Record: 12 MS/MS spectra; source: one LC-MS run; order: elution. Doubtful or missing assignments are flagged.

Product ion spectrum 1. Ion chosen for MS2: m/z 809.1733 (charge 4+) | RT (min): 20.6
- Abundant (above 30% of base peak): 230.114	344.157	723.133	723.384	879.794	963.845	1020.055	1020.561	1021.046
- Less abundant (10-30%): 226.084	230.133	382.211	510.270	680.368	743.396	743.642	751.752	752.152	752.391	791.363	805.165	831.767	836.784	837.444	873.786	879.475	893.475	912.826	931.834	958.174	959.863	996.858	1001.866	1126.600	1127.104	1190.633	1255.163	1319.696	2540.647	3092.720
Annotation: [(893.475, "y16++"), (1020.055, "y18++ +PR"), (680.368, "y18+++"), (1127.104, "y20++ +N[+0.9840]V"), (1255.163, "y22++ +QQ"), (879.794, "y23+++ +Q"), (912.826, "y24+++ +V"), (931.834, "y25+++ +G"), (230.114, "b2 +TQ"), (344.157, "b3 +N"), (1190.633, "y11-NH3"), (723.384, "y13-H2O++"), (382.211, "internal PGVQ"), (510.270, "internal PGVQQ"), (1020.561, "y18++ 13C")]
Assignment: TQNPGVQQQN[+0.9840]VPRPPQQQQQQRPAPTGPK
Estimated probability: 0.45
Also possible: TQNPGVQQQNVPRPPQQQQQQRPAPTGPK selected as M+1 - 0.20; TQNPGVQQQ[+0.9840]NVPRPPQQQQQQRPAPTGPK - 0.10; TQNPGVQQ[+0.9840]QNVPRPPQQQQQQRPAPTGPK - 0.10

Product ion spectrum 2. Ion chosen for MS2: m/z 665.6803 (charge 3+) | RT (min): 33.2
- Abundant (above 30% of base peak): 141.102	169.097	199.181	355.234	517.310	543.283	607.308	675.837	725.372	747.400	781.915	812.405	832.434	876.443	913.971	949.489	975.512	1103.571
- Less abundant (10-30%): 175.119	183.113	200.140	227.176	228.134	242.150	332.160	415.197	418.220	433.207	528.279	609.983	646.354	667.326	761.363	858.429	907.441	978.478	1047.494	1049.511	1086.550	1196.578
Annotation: [(175.119, "y1 +R"), (418.220, "y3 +WG"), (812.405, "y7"), (607.308, "y11++"), (675.837, "y12++ +H"), (725.372, "y13++ +V"), (781.915, "y14++ +L"), (832.434, "y15++ +T"), (913.971, "y16++ +Y"), (949.489, "y17++ +A"), (169.097, "b2 +PA"), (332.160, "b3 +Y"), (433.207, "b4 +T"), (1196.578, "y11-NH3"), (667.326, "y12-NH3++"), (415.197, "b4-H2O"), (141.102, "a2")]
Assignment: PAYTLVHGTSRPPAEWGR
Estimated probability: 0.99
Mods: none
Mass error: +3.4 ppm
Share of listed intensity explained: 53%
Backbone bonds with an ion: 10 of 17
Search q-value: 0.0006

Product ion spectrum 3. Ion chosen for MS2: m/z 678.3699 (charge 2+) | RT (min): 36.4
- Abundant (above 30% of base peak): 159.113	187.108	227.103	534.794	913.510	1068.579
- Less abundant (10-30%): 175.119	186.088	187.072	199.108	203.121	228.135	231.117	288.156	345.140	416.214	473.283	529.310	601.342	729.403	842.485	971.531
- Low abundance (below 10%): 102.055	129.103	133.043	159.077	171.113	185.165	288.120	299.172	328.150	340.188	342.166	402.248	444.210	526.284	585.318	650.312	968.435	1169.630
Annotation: [(175.119, "y1 +R"), (402.248, "y3 +LN"), (473.283, "y4 +A"), (601.342, "y5 +Q"), (729.403, "y6 +Q"), (842.485, "y7 +L"), (971.531, "y8 +E"), (1068.579, "y9 +P"), (534.794, "y9++"), (1169.630, "y10 +T"), (585.318, "y10++"), (187.108, "b2 +SV"), (288.156, "b3 +T"), (526.284, "y9-NH3++"), (159.113, "a2"), (171.113, "internal TP-CO"), (199.108, "internal TP"), (227.103, "internal PE"), (228.135, "internal LN"), (299.172, "internal ALN"), (328.150, "internal TPE"), (340.188, "internal PEL"), (102.055, "immonium E")]
Assignment: SVTPELQQALNR
Estimated probability: 0.99
Mods: none
Mass error: +3.5 ppm
Share of listed intensity explained: 64%
Backbone bonds with an ion: 9 of 11
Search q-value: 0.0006

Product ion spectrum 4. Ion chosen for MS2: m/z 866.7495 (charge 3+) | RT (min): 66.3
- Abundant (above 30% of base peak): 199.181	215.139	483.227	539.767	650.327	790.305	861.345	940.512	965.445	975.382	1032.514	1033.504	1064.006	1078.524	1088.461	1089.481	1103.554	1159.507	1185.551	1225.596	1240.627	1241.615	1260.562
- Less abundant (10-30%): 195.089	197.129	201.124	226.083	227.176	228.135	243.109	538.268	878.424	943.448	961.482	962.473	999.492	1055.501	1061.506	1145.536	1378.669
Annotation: [(790.305, "y7"), (861.345, "y8 +A"), (975.382, "y9 +N"), (1088.461, "y10 +I"), (1159.507, "y11 +A"), (1260.562, "y12 +T"), (195.089, "b2 +GH"), (650.327, "b6"), (965.445, "b9 +SNN"), (483.227, "b9++"), (1078.524, "b10 +L"), (539.767, "b10++"), (1225.596, "b11 +F"), (962.473, "b18++"), (1061.506, "b10-NH3"), (197.129, "internal LT-H2O"), (201.124, "internal IS"), (215.139, "internal LT"), (228.135, "internal NI")]
Assignment: GHLDNISNNLFLTAINADN[-17.0265]GEMNK
Estimated probability: 0.35
Also possible: GHLDNISNNLFLTAINADNGEMN[-17.0265]K - 0.35

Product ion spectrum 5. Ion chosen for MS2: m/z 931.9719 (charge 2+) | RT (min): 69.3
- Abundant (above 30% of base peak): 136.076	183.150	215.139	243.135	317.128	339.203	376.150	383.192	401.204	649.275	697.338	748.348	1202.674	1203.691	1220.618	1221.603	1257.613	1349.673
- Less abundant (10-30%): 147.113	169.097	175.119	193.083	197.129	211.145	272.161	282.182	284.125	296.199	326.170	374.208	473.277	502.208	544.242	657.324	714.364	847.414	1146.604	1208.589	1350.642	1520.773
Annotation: [(147.113, "y1 +K"), (502.208, "y4 +HDC"), (649.275, "y5 +F"), (748.348, "y6 +V"), (847.414, "y7 +V"), (1220.618, "y10 +PYL"), (243.135, "b2 +EI"), (401.204, "b4 +TG"), (326.170, "b3-H2O"), (383.192, "b4-H2O"), (215.139, "a2"), (272.161, "internal ITG"), (374.208, "internal PYL"), (473.277, "internal PYLV"), (136.076, "immonium Y")]
Assignment: EITGIEPYLVVFHDCK
Estimated probability: 0.99
Mods: none
Mass error: +0.4 ppm
Share of listed intensity explained: 43%
Backbone bonds with an ion: 8 of 15
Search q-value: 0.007

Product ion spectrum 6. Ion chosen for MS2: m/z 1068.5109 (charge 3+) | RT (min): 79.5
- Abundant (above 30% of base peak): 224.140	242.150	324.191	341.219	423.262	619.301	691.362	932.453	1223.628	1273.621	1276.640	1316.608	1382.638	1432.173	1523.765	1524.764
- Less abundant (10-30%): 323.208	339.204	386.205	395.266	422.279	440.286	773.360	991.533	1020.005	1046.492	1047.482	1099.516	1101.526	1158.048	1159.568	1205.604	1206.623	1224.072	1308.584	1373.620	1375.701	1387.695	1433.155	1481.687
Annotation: [(619.301, "y5"), (932.453, "y8 +GQQ"), (1046.492, "y9 +N"), (1159.568, "y10 +I"), (1273.621, "y11 +N"), (1523.765, "y13 +HI"), (1020.005, "y18++"), (1101.526, "y19++ +Y"), (1224.072, "y21++ +MN"), (1382.638, "y24++ +MGE"), (1432.173, "y25++ +V"), (1481.687, "y26++ +V"), (242.150, "b2 +QL"), (341.219, "b3 +V"), (440.286, "b4 +V"), (386.205, "y3-H2O"), (1308.584, "y23-NH3++"), (1373.620, "y24-H2O++"), (224.140, "b2-H2O"), (323.208, "b3-H2O"), (324.191, "b3-NH3"), (422.279, "b4-H2O"), (423.262, "b4-NH3"), (1524.764, "y13 13C")]
Assignment: QLVVMGEMNYGEN[+0.9840]TIHININGQQSQEQK
Estimated probability: 0.70
Also possible: QLVVMGEMNYGENTIHIN[+0.9840]INGQQSQEQK - 0.05

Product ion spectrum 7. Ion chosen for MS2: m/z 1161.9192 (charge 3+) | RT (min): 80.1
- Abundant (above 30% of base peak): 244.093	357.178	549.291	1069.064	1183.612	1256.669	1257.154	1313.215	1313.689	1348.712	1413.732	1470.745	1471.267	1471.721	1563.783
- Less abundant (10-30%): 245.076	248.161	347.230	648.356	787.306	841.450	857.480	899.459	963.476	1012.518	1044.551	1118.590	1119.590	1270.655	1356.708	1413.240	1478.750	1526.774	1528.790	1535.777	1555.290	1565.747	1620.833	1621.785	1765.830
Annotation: [(248.161, "y2 +TK"), (347.230, "y3 +V"), (549.291, "y5 +SD"), (648.356, "y6 +V"), (1044.551, "y10"), (1270.655, "y12 +PE"), (841.450, "y16++"), (1012.518, "y19++ +VQD"), (1069.064, "y20++ +I"), (1118.590, "y21++ +V"), (1256.669, "y23++ +FE"), (1313.215, "y24++ +I"), (1348.712, "y25++ +A"), (1413.240, "y26++ +E"), (1470.745, "y27++ +D"), (1563.783, "y29++ +GE"), (244.093, "b2 +NE"), (357.178, "b3 +L"), (787.306, "b7"), (1526.774, "y28-NH3++"), (1555.290, "y29-NH3++"), (245.076, "internal ED"), (1413.732, "y26++ 13C")]
Assignment: NELGEDEAIFEVIVQDRPSAPEGPLEVSDVTK selected as M+1
Estimated probability: 0.99
Mods: none
Share of listed intensity explained: 59%
Backbone bonds with an ion: 17 of 31
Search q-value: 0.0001

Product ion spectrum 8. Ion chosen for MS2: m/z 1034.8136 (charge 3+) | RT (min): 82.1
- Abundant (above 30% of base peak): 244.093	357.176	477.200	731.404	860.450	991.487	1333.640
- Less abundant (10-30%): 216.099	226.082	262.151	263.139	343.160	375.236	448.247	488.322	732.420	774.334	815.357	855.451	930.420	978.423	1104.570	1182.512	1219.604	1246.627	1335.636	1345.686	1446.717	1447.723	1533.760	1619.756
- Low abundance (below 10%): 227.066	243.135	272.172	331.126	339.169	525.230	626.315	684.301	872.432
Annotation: [(262.151, "y2 +SR"), (375.236, "y3 +L"), (488.322, "y4 +I"), (731.404, "y6 +NE"), (860.450, "y7 +E"), (991.487, "y8 +M"), (1104.570, "y9 +I"), (1219.604, "y10 +D"), (1333.640, "y11 +N"), (1446.717, "y12 +L"), (1533.760, "y13 +S"), (244.093, "b2 +QD"), (357.176, "b3 +L"), (1182.512, "b9"), (226.082, "b2-H2O"), (227.066, "b2-NH3"), (339.169, "b3-H2O"), (815.357, "b7-H2O"), (978.423, "b8-H2O"), (216.099, "a2"), (243.135, "internal EI"), (343.160, "internal LND"), (477.200, "internal PTYD"), (1447.723, "y12 13C")]
Assignment: QDLPTYDYWGTNNSLNDIMENEILSR selected as M+1
Estimated probability: 0.95
Mods: none
Share of listed intensity explained: 78%
Backbone bonds with an ion: 14 of 25
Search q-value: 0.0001

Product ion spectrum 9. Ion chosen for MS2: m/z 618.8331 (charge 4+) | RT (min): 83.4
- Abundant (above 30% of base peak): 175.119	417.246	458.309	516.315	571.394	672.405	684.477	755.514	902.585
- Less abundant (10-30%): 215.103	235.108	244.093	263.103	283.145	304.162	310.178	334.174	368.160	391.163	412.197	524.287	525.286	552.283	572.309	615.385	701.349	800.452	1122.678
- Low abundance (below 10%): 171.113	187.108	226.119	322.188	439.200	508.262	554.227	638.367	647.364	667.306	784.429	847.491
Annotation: [(175.119, "y1 +R"), (304.162, "y2 +E"), (417.246, "y3 +L"), (516.315, "y4 +V"), (615.385, "y5 +V"), (672.405, "y6 +G"), (263.103, "b2 +FD"), (391.163, "b3 +Q"), (554.227, "b4 +Y"), (667.306, "b5 +L"), (235.108, "a2"), (244.093, "internal DQ"), (322.188, "internal LAH")]
Assignment: FDQYLNALAHILNTGQGVVLER selected as M+1
Estimated probability: 0.95
Mods: none
Share of listed intensity explained: 42%
Backbone bonds with an ion: 10 of 21
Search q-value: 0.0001

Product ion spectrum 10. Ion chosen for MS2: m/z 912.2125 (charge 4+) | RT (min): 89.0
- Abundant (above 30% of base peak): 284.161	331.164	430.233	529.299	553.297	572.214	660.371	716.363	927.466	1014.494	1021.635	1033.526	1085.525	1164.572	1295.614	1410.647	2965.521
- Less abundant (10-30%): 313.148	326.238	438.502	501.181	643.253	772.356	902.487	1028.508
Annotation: [(553.297, "y5"), (716.363, "y6 +Y"), (927.466, "y8 +PN"), (1014.494, "y9 +S"), (1085.525, "y10 +A"), (331.164, "b4"), (430.233, "b5 +V"), (529.299, "b6 +V"), (1295.614, "y12-NH3"), (313.148, "b4-H2O")]
Assignment: SSGVVVSTVAFDQDGDEALLAGLTNIASPNYAFTSK selected as M+1
Estimated probability: 0.55

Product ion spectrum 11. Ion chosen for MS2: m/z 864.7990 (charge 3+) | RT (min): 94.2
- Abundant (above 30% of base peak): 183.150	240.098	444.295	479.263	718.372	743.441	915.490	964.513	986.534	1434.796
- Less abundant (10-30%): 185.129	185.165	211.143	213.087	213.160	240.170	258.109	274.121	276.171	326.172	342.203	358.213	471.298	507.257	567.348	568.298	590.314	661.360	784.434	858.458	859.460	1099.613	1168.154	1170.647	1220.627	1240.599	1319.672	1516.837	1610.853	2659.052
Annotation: [(590.314, "y5"), (661.360, "y6 +A"), (718.372, "y7 +G"), (964.513, "y9 +VF"), (1434.796, "y13"), (258.109, "b2 +EQ"), (240.098, "b2-H2O"), (507.257, "b5-H2O"), (1610.853, "b14-NH3"), (858.458, "p-H2O+++"), (358.213, "internal PIF"), (471.298, "internal PIFL"), (568.298, "internal PIEEV")]
Assignment: EQGPIEEVFKPIFLVFGANSELK selected as M+1
Estimated probability: 0.90
Mods: none
Share of listed intensity explained: 35%
Backbone bonds with an ion: 6 of 22
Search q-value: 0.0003

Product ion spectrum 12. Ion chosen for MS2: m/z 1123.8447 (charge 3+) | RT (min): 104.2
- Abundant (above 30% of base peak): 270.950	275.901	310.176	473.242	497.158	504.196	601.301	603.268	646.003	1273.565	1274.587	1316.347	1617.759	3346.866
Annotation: [(310.176, "y2 +YK"), (473.242, "y3 +Y"), (601.301, "y4 +Q"), (1273.565, "y10"), (504.196, "b5"), (603.268, "b6 +V")]
Assignment: DSTEAVQYDIEQLMEELTDSNENLQYYK selected as M+1
Estimated probability: 0.60

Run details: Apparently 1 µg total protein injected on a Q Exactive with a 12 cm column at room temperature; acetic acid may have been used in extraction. Protein cleavage by trypsin. MS/MS fragmentation: HCD.